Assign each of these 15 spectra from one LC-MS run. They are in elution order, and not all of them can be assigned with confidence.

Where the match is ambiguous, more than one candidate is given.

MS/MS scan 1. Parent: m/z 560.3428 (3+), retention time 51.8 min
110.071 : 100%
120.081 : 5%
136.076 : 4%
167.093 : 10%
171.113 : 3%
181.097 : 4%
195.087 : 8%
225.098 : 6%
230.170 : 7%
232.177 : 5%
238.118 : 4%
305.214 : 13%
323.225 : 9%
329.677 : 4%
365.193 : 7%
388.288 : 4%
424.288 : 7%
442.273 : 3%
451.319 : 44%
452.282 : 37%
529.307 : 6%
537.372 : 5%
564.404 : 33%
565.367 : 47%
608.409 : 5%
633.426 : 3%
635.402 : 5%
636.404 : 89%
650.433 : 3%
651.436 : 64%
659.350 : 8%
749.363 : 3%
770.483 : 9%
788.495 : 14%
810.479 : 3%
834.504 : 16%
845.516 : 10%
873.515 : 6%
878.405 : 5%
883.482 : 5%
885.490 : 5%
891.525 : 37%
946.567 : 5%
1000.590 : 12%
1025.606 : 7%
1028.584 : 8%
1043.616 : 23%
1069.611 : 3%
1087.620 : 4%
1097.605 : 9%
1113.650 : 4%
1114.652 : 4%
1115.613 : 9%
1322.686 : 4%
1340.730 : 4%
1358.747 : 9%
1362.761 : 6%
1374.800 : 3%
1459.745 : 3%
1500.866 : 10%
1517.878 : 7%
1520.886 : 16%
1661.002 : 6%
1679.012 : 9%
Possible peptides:
#1 (tmtpro)-FIAPTGHSLK(tmtpro) (prob. 99%)
Observed mass: 1678.007 Da
Annotated peaks: immonium H 110.071, immonium F 120.081, GH-CO internal 167.093, GH internal 195.087, HS internal 225.098, cleaved tag 305.214, a1 424.288, y1 451.319, b1 452.282, a2 537.372, y2 564.404, b2 565.367, a3 608.409, y3-H2O 633.426, b3 636.404, y3 651.436, y4-H2O 770.483, y4 788.495, b5 834.504, y5 845.516, b6-H2O 873.515, b6 891.525, y6 946.567, a7 1000.590, y7-H2O 1025.606, b7 1028.584, y7 1043.616, a8 1087.620, b8-H2O 1097.605, y8 1114.652, b8 1115.613, p 1679.012

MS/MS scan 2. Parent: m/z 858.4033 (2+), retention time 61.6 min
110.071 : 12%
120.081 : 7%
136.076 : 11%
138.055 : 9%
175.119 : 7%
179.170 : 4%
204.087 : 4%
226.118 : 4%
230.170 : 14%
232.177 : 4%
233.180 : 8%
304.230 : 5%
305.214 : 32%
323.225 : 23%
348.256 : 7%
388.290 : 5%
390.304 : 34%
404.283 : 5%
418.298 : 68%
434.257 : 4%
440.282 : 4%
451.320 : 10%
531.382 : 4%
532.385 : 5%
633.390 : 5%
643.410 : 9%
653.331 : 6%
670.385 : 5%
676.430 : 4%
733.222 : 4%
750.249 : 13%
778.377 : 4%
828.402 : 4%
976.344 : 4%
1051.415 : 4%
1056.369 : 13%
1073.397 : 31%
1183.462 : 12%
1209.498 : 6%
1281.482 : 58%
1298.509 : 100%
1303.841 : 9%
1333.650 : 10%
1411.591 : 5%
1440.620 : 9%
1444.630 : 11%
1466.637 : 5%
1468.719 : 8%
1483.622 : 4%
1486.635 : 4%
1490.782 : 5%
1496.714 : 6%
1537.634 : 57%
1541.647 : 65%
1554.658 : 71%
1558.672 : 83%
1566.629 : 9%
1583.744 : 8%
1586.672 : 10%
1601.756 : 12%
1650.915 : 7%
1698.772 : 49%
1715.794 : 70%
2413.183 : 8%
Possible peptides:
#1 (tmtpro)-LPQPPEGQC(cam)YSN, carrying a sodium ion in place of a proton (+21.982 Da) at an undetermined site (prob. 90%)
Observed mass: 1714.792 Da
Annotated peaks: immonium Y 136.076, cleaved tag 305.214, a1 390.304, b1 418.298, b3 643.410, y8 976.344, y9-NH3 1056.369, y9 1073.397, y11-NH3 1281.482, y11 1298.509, b9 1333.650, a10 1468.719, b10 1496.714, b11 1583.744, p 1715.794

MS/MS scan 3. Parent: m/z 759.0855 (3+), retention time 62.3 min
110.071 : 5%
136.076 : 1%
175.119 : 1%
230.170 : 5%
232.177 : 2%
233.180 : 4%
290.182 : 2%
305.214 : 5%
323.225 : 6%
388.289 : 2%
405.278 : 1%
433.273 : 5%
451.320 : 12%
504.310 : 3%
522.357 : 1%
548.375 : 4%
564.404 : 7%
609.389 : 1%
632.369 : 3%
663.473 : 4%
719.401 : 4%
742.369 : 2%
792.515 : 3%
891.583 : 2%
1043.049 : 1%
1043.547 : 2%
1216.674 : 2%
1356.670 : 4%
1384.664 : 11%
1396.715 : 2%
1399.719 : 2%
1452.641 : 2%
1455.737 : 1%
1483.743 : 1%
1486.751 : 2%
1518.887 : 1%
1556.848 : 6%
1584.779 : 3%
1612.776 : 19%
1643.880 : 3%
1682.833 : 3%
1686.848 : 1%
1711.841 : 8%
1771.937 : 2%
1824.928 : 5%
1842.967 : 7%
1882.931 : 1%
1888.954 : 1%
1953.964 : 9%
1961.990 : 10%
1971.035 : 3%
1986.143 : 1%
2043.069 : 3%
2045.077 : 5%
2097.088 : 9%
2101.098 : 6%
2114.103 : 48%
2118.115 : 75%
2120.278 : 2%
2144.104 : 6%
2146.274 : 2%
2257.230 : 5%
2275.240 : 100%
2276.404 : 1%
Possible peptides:
#1 (tmtpro)-QAQSPSGVSSEVEVLK(tmtpro) with a sodium ion in place of a proton (+21.982 Da) (unlocalised) (prob. 90%)
Observed mass: 2274.235 Da
Annotated peaks: cleaved tag 305.214, a1 405.278, b1 433.273, y1 451.320, b2 504.310, y2 564.404, b3 632.369, y3 663.473, b4 719.401, y4 792.515, y5 891.583, y8 1216.674, a11 1356.670, b11 1384.664, a12 1455.737, b12 1483.743, y12 1556.848, a13 1584.779, b13 1612.776, y13 1643.880, b14 1711.841, y14 1771.937, b15 1824.928, y15 1842.967, p 2275.240

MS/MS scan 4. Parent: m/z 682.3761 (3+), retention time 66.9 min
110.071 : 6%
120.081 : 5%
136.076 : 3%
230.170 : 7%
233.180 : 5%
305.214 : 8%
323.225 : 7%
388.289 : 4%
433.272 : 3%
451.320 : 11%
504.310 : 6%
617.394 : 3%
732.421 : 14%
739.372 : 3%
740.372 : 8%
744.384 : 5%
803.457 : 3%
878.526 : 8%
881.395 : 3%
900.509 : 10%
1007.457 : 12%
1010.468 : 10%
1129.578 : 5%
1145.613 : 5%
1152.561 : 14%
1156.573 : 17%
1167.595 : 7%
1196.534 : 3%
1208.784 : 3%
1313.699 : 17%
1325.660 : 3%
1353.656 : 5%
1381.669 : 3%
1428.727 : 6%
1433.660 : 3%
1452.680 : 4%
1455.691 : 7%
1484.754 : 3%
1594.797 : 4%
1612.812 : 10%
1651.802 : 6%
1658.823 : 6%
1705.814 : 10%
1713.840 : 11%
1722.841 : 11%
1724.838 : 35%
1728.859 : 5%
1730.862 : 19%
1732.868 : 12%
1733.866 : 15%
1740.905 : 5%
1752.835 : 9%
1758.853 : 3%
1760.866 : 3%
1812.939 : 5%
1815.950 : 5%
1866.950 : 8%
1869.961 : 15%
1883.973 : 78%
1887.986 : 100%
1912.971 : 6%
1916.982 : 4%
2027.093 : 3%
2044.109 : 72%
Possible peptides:
#1 (tmtpro)-GAAIDALNDGELQK(tmtpro), carrying a sodium ion in place of a proton (+21.982 Da) at an undetermined site (prob. 40%)
#2 other (prob. 60%)
Observed mass: 2044.106 Da
Annotated peaks: cleaved tag 305.214, b2 433.272, y1 451.320, b3 504.310, b4 617.394, b5 732.421, b6 803.457, y5 878.526, y7 1129.578, b9 1167.595, y9 1313.699, a11 1325.660, b11 1353.656, y10 1428.727, b13 1594.797

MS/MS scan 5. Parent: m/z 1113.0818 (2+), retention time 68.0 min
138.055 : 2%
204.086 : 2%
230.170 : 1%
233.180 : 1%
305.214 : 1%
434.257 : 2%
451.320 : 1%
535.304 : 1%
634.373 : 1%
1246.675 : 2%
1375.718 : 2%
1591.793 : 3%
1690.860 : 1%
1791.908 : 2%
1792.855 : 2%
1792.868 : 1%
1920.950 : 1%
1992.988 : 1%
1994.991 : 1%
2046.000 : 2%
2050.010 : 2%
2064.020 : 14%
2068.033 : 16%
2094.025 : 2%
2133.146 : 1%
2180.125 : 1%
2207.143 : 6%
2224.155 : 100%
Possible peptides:
#1 (tmtpro)-ETVSEESNVLC(cam)LSK(tmtpro) with a sodium ion in place of a proton (+21.982 Da) (unlocalised) (prob. 40%)
#2 other (prob. 60%)
Observed mass: 2224.149 Da
Annotated peaks: cleaved tag 305.214, b1 434.257, y1 451.320, b2 535.304, b3 634.373, y9 1375.718, y11 1591.793, y12 1690.860, y13 1791.908

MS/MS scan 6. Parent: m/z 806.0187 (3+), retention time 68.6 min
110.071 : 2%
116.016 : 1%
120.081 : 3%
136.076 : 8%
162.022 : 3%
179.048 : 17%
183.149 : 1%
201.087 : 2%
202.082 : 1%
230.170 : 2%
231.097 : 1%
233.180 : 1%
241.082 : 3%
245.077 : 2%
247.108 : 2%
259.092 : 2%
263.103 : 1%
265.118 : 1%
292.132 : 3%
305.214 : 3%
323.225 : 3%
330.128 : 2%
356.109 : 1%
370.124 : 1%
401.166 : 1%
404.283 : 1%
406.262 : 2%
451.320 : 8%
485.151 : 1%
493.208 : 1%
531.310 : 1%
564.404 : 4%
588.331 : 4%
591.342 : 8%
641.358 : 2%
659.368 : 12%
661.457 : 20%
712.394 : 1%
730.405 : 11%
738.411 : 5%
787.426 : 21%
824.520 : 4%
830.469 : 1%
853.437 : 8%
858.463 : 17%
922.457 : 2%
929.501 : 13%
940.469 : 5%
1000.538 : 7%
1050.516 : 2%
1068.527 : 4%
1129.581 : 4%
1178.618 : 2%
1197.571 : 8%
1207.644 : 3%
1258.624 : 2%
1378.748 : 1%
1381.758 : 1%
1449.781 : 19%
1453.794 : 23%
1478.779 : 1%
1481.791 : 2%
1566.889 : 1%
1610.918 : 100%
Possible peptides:
#1 (tmtpro)-PEGAAGAAAEEEEDEYSGGLC(cam) (prob. 99%)
Observed mass: 2415.034 Da
Annotated peaks: immonium Y 136.076, y1 179.048, SGG internal 202.082, y2 292.132, cleaved tag 305.214, AEE internal 330.128, AAEE internal 401.166, y5 493.208, b2 531.310, b3 588.331, b4-H2O 641.358, b4 659.368, b5-H2O 712.394, b5 730.405, b6 787.426, a7 830.469, b7 858.463, b8 929.501, b9 1000.538, b10 1129.581, b11 1258.624

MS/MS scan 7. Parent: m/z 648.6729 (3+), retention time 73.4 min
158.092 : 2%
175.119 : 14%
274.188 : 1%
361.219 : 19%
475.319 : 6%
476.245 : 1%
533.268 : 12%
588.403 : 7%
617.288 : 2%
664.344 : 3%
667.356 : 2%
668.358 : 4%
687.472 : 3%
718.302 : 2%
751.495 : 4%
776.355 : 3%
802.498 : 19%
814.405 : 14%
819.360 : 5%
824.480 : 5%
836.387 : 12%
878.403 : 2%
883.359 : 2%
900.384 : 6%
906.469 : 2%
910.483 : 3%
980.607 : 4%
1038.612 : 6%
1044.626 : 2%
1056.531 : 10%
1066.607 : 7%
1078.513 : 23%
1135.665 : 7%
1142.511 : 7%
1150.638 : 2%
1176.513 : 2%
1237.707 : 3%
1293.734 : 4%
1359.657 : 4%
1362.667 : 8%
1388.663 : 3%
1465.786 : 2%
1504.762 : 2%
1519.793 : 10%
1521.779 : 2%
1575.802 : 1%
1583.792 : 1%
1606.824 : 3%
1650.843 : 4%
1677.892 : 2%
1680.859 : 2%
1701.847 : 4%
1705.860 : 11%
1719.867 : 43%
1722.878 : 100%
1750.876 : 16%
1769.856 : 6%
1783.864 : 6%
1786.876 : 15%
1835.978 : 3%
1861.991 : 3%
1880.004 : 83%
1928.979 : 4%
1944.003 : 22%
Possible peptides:
#1 (tmtpro)-AVLVDLEPGTM(ox)DSVR with a sodium ion in place of a proton (+21.982 Da) (unlocalised) (prob. 55%)
#2 (tmtpro)-AVLVDLEP(ox)GTMDSVR and a sodium ion in place of a proton (+21.982 Da), position not fixed by the fragments (prob. 35%)
Observed mass: 1942.997 Da
Annotated peaks (top candidate): y1-NH3 158.092, y1 175.119, y2 274.188, y3 361.219, b2 475.319, y4 476.245, b3 588.403, b4 687.472, b5 802.498, y8-CH4SO 814.405, y8 878.403, a7 1038.612, b7 1066.607, y10-CH4SO 1078.513, y10 1142.511, y14-CH4SO 1504.762, b12-CH4SO 1519.793, b12 1583.792, b13-CH4SO 1606.824, p 1944.003

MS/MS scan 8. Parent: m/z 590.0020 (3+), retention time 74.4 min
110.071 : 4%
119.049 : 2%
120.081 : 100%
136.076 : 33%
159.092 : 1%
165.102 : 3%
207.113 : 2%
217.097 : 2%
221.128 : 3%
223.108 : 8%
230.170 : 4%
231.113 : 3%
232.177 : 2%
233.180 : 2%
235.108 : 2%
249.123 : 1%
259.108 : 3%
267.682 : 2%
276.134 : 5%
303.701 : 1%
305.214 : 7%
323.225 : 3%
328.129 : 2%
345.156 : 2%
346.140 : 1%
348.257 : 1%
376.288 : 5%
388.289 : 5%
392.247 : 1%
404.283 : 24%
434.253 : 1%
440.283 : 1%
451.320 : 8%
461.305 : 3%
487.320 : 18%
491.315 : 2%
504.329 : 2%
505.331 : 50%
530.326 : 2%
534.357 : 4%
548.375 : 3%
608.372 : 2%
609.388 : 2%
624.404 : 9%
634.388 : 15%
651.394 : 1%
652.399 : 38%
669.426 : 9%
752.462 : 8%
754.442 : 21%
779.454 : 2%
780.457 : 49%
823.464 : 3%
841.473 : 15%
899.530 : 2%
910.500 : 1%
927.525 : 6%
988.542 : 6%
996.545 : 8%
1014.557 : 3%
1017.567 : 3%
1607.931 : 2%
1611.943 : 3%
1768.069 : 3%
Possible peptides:
#1 (tmtpro)-VTFQFSYGT(-h2o)K(tmtpro) (prob. 85%)
#2 other (prob. 15%)
Observed mass: 1766.984 Da
Annotated peaks: immonium F 120.081, immonium Y 136.076, FS-CO internal 207.113, FS-H2O internal 217.097, TF-CO internal 221.128, TF-H2O internal 231.113, FS internal 235.108, TF internal 249.123, y2++ 267.682, FQ internal 276.134, cleaved tag 305.214, a1 376.288, b1 404.283, y1 451.320, b2-H2O 487.320, b2 505.331, y2 534.357, a3 624.404, b3-H2O 634.388, b3 652.399, a4 752.462, y4 754.442, b4 780.457, y5-H2O 823.464, y5 841.473, a5 899.530, b5-NH3 910.500, b5 927.525, y6 988.542, b6-H2O 996.545, b6 1014.557

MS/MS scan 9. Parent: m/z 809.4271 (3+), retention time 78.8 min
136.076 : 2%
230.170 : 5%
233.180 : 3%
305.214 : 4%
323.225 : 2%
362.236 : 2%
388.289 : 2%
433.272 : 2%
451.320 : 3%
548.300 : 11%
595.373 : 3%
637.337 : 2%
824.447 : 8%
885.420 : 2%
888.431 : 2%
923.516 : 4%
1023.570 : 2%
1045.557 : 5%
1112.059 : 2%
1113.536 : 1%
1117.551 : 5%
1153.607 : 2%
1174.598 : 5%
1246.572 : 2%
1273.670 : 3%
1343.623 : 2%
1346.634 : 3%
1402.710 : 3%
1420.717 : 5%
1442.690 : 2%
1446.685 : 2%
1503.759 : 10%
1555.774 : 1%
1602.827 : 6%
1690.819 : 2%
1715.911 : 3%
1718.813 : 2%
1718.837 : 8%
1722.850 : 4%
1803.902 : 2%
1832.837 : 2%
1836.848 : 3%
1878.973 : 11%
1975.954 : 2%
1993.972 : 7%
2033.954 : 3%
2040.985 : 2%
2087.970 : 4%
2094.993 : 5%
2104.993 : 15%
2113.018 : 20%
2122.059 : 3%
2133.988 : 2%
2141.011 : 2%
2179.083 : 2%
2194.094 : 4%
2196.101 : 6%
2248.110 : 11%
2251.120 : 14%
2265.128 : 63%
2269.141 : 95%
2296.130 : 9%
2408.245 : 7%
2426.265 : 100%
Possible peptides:
#1 (tmtpro)-GADYLVTEVENGGSLGSK(tmtpro), carrying a sodium ion in place of a proton (+21.982 Da) at an undetermined site (prob. 90%)
Observed mass: 2425.259 Da
Annotated peaks: immonium Y 136.076, cleaved tag 305.214, b1 362.236, b2 433.272, y1 451.320, b3 548.300, y3 595.373, y10++ 637.337, b5 824.447, b6 923.516, y8 1023.570, b8 1153.607, y9 1174.598, y10 1273.670, y11 1402.710, y12 1503.759, y13 1602.827, a14 1690.819, y14 1715.911, b14 1718.813, y15 1878.973, b17 1975.954, p 2426.265

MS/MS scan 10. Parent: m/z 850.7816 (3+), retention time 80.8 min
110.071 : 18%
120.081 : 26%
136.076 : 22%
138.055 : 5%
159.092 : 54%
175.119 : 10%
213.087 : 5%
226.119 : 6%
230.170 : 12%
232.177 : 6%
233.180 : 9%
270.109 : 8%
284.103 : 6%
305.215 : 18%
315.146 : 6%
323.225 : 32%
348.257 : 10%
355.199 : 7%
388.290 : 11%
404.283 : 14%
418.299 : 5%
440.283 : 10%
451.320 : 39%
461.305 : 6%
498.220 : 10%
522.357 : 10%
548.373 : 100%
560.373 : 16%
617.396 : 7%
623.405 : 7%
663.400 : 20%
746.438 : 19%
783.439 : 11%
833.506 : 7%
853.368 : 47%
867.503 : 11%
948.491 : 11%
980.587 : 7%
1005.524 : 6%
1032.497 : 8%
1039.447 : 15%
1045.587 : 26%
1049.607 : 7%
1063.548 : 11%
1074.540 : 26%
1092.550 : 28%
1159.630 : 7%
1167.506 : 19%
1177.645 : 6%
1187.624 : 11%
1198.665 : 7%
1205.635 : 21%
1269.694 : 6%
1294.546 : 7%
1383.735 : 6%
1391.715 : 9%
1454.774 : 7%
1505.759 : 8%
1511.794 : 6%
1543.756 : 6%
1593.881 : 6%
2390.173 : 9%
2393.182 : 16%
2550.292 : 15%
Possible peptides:
#1 (tmtpro)-VGVGESDGSIWNPDGIDPK(tmtpro) (prob. 99%)
Observed mass: 2549.323 Da
Annotated peaks: immonium W 159.092, PD internal 213.087, PDG internal 270.109, cleaved tag 305.215, b1 404.283, y1 451.320, b2 461.305, PDGID internal 498.220, y2 548.373, b3 560.373, b4 617.396, y3 663.400, b5 746.438, y5 833.506, b7 948.491, b8 1005.524, y7 1045.587, b9-H2O 1074.540, b9 1092.550, y8 1159.630, a10 1177.645, b10-H2O 1187.624, b10 1205.635, b11 1391.715, b12 1505.759

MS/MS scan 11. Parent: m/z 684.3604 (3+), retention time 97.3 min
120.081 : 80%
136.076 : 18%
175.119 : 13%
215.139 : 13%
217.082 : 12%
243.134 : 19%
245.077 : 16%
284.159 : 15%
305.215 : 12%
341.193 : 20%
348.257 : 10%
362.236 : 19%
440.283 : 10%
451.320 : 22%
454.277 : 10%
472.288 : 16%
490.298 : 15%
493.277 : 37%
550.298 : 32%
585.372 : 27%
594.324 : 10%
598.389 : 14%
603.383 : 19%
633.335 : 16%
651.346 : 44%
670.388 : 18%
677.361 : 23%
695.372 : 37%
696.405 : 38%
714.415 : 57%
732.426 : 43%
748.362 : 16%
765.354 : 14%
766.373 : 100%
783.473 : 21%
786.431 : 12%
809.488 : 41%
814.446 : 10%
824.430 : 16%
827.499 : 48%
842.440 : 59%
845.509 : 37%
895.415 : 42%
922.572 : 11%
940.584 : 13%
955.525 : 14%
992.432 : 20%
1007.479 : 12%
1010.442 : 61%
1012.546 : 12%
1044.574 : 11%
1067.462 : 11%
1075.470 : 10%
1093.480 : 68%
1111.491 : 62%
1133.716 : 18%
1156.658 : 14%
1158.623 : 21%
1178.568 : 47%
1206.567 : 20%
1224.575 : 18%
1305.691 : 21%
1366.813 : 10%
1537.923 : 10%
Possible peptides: unknown
Observed mass: 2050.059 Da

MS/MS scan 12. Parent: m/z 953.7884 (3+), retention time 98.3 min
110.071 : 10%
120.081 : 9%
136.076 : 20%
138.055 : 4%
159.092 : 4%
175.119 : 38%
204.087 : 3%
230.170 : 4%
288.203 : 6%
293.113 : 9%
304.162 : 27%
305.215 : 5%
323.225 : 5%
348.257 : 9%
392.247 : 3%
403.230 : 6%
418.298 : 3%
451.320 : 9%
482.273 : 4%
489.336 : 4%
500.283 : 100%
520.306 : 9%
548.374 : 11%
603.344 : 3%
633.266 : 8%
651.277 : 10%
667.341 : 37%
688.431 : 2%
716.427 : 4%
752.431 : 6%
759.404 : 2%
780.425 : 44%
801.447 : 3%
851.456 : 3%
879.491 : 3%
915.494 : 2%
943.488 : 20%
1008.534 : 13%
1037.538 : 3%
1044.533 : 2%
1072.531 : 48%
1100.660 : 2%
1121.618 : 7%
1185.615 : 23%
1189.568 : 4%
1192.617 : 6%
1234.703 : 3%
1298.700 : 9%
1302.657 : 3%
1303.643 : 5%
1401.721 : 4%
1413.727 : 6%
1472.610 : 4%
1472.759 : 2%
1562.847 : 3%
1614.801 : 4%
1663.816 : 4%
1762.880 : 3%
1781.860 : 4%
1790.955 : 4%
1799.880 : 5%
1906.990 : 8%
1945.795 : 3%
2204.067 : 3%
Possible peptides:
#1 (tmtpro)-SQM(ox)IYEIIDNSQGFYVC(triox)PVER (prob. 90%)
Observed mass: 2858.343 Da
Annotated peaks: immonium F 120.081, immonium Y 136.076, y1 175.119, YE internal 293.113, y2 304.162, cleaved tag 305.215, b1 392.247, y3 403.230, y4-H2O 482.273, y4 500.283, b2 520.306, b3-CH4SO 603.344, y5-H2O 633.266, y5 651.277, b3 667.341, b4-CH4SO 716.427, a4 752.431, b4 780.425, b5-CH4SO 879.491, a5 915.494, b5 943.488, b6-CH4SO 1008.534, a6 1044.533, b6 1072.531, b7-CH4SO 1121.618, b7 1185.615, b8-CH4SO 1234.703, b8 1298.700, b9 1413.727, b11 1614.801, b13-H2O 1781.860, b13 1799.880

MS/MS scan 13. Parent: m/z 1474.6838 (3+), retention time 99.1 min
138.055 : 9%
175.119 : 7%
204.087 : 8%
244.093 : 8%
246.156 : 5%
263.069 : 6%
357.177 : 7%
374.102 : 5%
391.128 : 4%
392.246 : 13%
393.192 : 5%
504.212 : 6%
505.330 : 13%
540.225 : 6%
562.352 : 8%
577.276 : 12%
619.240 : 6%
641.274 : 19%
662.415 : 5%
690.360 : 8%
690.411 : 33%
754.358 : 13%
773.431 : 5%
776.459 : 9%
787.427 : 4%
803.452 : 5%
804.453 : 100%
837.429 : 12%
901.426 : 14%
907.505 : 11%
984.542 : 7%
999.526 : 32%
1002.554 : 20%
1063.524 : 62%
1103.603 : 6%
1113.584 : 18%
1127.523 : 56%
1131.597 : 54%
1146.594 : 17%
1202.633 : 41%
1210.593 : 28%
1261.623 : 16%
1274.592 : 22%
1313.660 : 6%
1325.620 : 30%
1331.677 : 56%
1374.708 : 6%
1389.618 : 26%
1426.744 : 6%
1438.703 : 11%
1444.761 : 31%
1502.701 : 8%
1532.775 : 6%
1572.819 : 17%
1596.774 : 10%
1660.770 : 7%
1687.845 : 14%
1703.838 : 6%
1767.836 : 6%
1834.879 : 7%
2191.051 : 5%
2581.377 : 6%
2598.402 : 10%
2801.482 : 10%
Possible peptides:
#1 (tmtpro)-SLGQNPTEAELQDM(ox)INEVDADGNGTIDFPEFLTMM(diox)AR (prob. 55%)
#2 (tmtpro)-SLGQNPTEAELQDM(ox)INEVDADGNGTIDFPEFLTM(diox)MAR (prob. 35%)
Observed mass: 4421.030 Da
Annotated peaks (top candidate): y1 175.119, QD internal 244.093, y2 246.156, DM(ox) internal 263.069, LQD internal 357.177, QDM(ox) internal 391.128, b1 392.246, LQDM(ox) internal 504.212, b2 505.330, y4 540.225, b3 562.352, y5 641.274, a4 662.415, b4 690.411, y6 754.358, a5 776.459, b5-NH3 787.427, b5 804.453, y7 901.426, b7-H2O 984.542, b7 1002.554, a8 1103.603, b8-H2O 1113.584, y9 1127.523, b8 1131.597, b9 1202.633, y10 1274.592, b10-H2O 1313.660, b10 1331.677, y11 1389.618, b11-H2O 1426.744, b11 1444.761, y12 1502.701, b12 1572.819, y14 1660.770, b13 1687.845, b14 1834.879, b17 2191.051

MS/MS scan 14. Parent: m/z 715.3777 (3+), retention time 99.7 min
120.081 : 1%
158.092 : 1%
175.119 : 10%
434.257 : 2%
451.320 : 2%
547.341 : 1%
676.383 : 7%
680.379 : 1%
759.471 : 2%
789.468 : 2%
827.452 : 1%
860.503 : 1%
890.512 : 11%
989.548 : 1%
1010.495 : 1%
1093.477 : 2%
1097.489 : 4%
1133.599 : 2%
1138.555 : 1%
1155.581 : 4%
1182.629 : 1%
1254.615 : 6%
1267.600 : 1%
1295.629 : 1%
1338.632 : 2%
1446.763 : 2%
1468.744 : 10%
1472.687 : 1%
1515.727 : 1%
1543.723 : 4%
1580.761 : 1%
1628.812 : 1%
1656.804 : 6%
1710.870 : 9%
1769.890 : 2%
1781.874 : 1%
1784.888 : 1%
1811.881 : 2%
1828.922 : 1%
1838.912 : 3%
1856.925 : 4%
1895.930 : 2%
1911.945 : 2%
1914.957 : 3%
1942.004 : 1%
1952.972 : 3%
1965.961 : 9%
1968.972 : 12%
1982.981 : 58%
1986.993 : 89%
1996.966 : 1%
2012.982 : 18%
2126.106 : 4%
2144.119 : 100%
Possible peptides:
#1 (tmtpro)-EIEIAEQDMSALISLR + a sodium ion in place of a proton (+21.982 Da) (site open) (prob. 90%)
Observed mass: 2143.111 Da
Annotated peaks: y1-NH3 158.092, y1 175.119, b1 434.257, b2 547.341, b3 676.383, y7 759.471, b4 789.468, b5 860.503, y8 890.512, y10 1133.599, b8 1254.615, y11-NH3 1267.600, y12-NH3 1338.632, y13 1468.744, b10 1472.687, a11 1515.727, b11 1543.723, y14-NH3 1580.761, a12 1628.812, b12 1656.804, y15 1710.870, b13 1769.890, a14 1828.922, b14-H2O 1838.912, b14 1856.925, b15-NH3 1952.972, p 2144.119

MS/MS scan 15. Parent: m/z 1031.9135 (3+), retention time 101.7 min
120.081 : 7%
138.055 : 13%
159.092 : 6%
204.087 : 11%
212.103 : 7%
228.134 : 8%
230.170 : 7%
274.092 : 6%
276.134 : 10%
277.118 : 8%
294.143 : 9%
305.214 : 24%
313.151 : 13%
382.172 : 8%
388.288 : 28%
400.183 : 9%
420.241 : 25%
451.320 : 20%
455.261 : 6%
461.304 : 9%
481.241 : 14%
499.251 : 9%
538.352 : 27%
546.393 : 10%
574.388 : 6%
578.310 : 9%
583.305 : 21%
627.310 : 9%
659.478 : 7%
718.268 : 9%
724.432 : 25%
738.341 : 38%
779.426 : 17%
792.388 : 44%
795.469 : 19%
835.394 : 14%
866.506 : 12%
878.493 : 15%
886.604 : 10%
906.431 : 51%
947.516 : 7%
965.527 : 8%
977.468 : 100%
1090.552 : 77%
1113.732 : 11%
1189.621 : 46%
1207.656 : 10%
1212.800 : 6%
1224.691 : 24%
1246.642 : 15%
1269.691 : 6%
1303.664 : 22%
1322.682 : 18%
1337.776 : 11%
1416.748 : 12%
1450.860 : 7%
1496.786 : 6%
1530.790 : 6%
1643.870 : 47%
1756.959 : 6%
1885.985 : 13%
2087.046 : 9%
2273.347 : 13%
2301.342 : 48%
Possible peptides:
#1 (tmtpro)-SGEC(cam)PAAIVGGINLLLK(tmtpro)PNTSVQF (prob. 99%)
Observed mass: 3092.719 Da
Annotated peaks: immonium F 120.081, PN internal 212.103, IN internal 228.134, y2-H2O 276.134, y2-NH3 277.118, y2 294.143, cleaved tag 305.214, PNT internal 313.151, PNTS internal 400.183, PNTSV internal 499.251, LK(tmtpro) internal 546.393, b3 578.310, PNTSVQ internal 627.310, LLK(tmtpro) internal 659.478, b4 738.341, y7 792.388, b5 835.394, b6 906.431, b7 977.468, b8 1090.552, b9 1189.621, y8-NH3 1207.656, y8 1224.691, b10 1246.642, b11 1303.664, y9 1337.776, b12 1416.748, y10 1450.860, b13 1530.790, b14 1643.870, b15 1756.959

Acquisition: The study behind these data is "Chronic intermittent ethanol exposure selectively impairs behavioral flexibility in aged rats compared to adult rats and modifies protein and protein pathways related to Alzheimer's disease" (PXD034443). Source organism: Rattus norvegicus. Sample conditions: material: hippocampus; time: aged (70 weeks old at start); tmt mix: ethanol gavage and water gavage rats; fraction: 20. Protease used: trypsin. The mass spectrometer used for acquisition was Q Exactive HF.